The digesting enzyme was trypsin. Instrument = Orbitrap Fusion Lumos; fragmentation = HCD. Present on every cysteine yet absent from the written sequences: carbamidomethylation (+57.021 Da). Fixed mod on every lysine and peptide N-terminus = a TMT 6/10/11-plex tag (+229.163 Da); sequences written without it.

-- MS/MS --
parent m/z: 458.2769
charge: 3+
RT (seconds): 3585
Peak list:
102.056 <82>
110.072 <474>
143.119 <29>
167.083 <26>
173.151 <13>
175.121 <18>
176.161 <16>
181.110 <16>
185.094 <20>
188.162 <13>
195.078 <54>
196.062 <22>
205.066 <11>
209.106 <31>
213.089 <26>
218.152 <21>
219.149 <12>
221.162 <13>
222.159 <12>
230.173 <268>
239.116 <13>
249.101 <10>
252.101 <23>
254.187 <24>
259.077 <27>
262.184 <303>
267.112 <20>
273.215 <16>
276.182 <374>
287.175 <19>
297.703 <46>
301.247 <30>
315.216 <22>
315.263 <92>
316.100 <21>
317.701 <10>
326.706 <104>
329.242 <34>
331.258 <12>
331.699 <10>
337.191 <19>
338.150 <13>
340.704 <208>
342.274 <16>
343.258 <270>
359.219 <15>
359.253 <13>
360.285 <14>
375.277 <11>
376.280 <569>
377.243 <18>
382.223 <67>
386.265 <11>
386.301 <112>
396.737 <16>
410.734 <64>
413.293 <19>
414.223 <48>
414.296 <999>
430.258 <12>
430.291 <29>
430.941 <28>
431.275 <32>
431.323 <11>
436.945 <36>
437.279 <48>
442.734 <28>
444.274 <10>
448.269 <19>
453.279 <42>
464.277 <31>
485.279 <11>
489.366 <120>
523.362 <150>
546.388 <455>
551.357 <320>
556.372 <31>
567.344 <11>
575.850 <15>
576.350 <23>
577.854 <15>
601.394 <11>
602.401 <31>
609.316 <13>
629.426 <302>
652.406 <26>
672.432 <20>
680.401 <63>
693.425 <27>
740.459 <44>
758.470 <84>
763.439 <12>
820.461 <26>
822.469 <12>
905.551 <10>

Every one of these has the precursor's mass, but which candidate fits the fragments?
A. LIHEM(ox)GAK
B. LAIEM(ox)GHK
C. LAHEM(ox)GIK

Final answer: C, LAHEM(ox)GIK. Series b and y, matched ions: 2 for A, 3 for B and 13 for C.

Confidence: confident, 99%
Annotation: 102.06 [E immonium], 110.07 [H immonium], 181.11 [int(AH-CO)], 205.07 [int(M(ox)G)], 209.11 [int(AH)], 230.17 [tag ion], 239.12 [int(HE-CO)], 249.10 [int(HE-H2O)], 267.11 [int(HE)], 276.18 [b3++], 315.26 [a1], 331.70 [b4-H2O++], 338.15 [int(AHE)], 340.70 [b4++], 343.26 [b1], 359.25 [y1-NH3], 376.28 [y1], 386.30 [a2], 414.22 [b5++], 414.30 [b2], 436.95 [precursor-CH4SO+++], 437.28 [precursor-CH4SO+++ M+1], 442.73 [b6++], 489.37 [y2], 523.36 [a3], 546.39 [y3], 551.36 [b3], 629.43 [y4-CH4SO], 652.41 [a4], 680.40 [b4], 693.43 [y4], 758.47 [y5-CH4SO], 763.44 [b5-CH4SO], 820.46 [b6-CH4SO], 822.47 [y5]